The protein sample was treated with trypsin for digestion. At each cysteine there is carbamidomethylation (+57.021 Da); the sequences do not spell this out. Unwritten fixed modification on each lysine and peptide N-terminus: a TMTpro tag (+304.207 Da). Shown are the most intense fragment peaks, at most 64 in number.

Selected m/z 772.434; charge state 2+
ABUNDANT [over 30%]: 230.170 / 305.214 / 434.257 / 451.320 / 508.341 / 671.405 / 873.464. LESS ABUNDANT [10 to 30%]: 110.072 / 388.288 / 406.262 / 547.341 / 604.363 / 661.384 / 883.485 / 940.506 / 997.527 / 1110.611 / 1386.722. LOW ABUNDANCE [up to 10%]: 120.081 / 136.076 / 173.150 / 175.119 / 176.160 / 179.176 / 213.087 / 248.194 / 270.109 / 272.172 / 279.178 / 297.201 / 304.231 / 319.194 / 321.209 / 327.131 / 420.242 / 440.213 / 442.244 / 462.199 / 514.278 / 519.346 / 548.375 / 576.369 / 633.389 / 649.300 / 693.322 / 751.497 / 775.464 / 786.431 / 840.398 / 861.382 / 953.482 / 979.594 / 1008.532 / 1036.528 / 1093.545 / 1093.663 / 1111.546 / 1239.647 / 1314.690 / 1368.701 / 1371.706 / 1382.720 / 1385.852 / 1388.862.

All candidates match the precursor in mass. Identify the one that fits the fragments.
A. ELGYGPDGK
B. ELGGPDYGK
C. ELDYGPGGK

Selected: B, ELGGPDYGK.

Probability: 99%
Peaks accounted for:
* 434.257 = b1
* 671.405 = y3
* 873.464 = b6
* 451.320 = y1
* 305.214 = intact tag
* 508.341 = y2
* 547.341 = b2
* 406.262 = a1
* 604.363 = b3
* 661.384 = b4
* 997.527 = y7
* 883.485 = y5
* 940.506 = y6
* 1110.611 = y8
* 519.346 = a2
* 1036.528 = b7
* 1008.532 = a7
* 1093.545 = b8
* 213.087 = int. PD
* 270.109 = int. GPD
* 633.389 = a4
* 136.076 = immonium Y
* 442.244 = y5++
* 327.131 = int. GGPD
* 576.369 = a3
* 786.431 = y4